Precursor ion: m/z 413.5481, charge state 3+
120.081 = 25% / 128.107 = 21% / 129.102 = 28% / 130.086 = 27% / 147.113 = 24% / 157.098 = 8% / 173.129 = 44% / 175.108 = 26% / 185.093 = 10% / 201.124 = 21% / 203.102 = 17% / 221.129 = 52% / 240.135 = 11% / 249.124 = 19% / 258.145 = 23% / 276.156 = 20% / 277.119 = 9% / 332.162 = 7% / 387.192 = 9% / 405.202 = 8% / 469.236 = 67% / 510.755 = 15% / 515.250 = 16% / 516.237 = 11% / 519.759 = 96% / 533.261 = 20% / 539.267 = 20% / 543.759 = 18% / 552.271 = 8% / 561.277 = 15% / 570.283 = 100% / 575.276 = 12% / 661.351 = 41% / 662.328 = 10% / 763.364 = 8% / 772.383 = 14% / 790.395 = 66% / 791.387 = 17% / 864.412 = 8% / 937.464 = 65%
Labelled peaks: y1 +K 147.113, y2 +E 276.156, y3 +E 405.202, y3^2+ 203.102, y4 +Q 533.261, y5 +K 661.351, y6 +E 790.395, y7 +F 937.464, y7^2+ 469.236, y8^2+ +T 519.759, y9^2+ +T 570.283, b2 +VT 201.124, y1-18 129.102, y1-17 130.086, y2-18 258.145, y3-18 387.192, y4-18 515.250, y6-18 772.383, y8-18^2+ 510.755, y9-18^2+ 561.277, a2 173.129, int. TF-28 221.129, int. TF 249.124, int. FE 277.119, Imm-F 120.081
Leading candidate: VTTFEKQEEK, near certain
Mods: none
Explained intensity: 81%
Backbone bonds with an ion: 9 of 9
Protein match: Prefoldin subunit beta (pfdB, Q6M0M5)
Residues: 84-93
Precursor neutral mass: 1237.622 Da
Order not fixed by the main ion series: none

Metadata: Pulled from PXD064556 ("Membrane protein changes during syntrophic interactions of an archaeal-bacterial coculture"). The study's record names Nitratidesulfovibrio vulgaris str. Hildenborough and Methanococcus maripaludis S2. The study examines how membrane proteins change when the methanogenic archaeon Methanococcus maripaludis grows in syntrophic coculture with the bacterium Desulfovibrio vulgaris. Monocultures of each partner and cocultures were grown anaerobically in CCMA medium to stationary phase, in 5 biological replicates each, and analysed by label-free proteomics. Experimental condition: treatment: monoculture; material: whole cells; medium: CCMA medium, anaerobic, 37 °C; time: stationary phase. Proteolytic enzyme: trypsin. The peptide ions were fragmented by HCD; the mass spectrometer was Orbitrap Exploris 480.